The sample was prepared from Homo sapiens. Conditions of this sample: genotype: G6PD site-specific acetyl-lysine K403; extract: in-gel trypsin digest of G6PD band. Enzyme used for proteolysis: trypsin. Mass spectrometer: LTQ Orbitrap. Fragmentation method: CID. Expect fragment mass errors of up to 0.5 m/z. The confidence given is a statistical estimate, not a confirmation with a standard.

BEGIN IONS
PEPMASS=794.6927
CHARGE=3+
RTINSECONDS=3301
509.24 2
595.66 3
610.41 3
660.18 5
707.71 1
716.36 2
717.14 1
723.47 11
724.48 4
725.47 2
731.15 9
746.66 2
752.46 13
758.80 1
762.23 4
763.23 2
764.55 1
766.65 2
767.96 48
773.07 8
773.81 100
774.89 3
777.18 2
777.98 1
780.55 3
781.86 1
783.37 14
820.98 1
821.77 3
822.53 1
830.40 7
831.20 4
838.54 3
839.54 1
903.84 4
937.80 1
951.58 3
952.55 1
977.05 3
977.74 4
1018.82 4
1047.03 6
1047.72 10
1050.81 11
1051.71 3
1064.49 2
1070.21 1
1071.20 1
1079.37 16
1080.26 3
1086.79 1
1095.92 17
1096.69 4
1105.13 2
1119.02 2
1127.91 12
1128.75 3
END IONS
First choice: KPGM(ox)FFNPEESELDLTYGNR with a sodium ion in place of a proton (+21.982 Da); the site is not settled (prob. 0.80) or KP(ox)GMFFNPEESELDLTYGNR + a sodium ion in place of a proton (+21.982 Da) (site open) (prob. 0.05)
Protein: Glucose-6-phosphate 1-dehydrogenase (G6PD, P11413) | Protein positions: 408-427 | Taxon: Homo sapiens
Explained peaks for the first candidate: y5 610.41, y6 723.47, y13^2 or b13^2 773.07, y8 951.58, y8 M+1 952.55, y16^2 977.05, b18^2 1047.72, y17^2 1050.81, y18^2 1079.37, b19-H2O^2 or b19-NH3^2 1095.92, y19^2 1127.91